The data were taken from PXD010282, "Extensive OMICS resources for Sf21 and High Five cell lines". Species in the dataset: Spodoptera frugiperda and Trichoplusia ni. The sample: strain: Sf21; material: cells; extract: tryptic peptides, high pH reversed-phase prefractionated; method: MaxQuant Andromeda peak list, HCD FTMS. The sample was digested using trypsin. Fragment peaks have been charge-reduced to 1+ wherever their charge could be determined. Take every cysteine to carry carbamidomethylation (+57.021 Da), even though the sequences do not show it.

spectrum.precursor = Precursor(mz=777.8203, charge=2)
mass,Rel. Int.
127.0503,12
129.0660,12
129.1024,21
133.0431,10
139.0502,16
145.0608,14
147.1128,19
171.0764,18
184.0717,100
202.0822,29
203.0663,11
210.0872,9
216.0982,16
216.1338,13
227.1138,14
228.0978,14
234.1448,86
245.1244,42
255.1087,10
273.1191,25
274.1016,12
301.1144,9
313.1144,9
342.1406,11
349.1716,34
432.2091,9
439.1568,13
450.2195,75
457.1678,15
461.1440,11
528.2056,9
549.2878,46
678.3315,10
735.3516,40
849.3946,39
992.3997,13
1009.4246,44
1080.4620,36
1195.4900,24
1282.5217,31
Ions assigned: 147.1128 -> y(1); 234.1448 -> y(2); 349.1716 -> y(3); 450.2195 -> y(4); 549.2878 -> y(5); 678.3315 -> y(6); 735.3516 -> y(7); 849.3946 -> y(8); 1009.4246 -> y(9); 1080.4620 -> y(10); 1195.4900 -> y(11); 1282.5217 -> y(12); 145.0608 -> b(2); 202.0822 -> b(3); 273.1191 -> b(4); 129.1024 -> y(1)-H2O; 216.1338 -> y(2)-H2O; 432.2091 -> y(4)-H2O; 992.3997 -> y(9)-NH3; 127.0503 -> b(2)-H2O; 184.0717 -> b(3)-H2O; 255.1087 -> b(4)-H2O; 342.1406 -> b(5)-H2O; 457.1678 -> b(6)-H2O; 528.2056 -> b(7)-H2O; 245.1244 -> a(4); 129.0660 -> int. GA; 203.0663 -> int. SD; 216.0982 -> int. SGA; 274.1016 -> int. ASD; 301.1144 -> int. NGE; 461.1440 -> int. DACN; 133.0431 -> imm(C(cam))
Proposed peptide: GSGASDACNGEVTDSK
Conf.: very high
PTMs: only the fixed ones
Formula: C58H95N19O29S
Error: -0.2 ppm
Backbone bonds with an ion: 14 of 15
Neutral mass: 1553.626 Da
Residues whose order the peaks leave open: G1-S2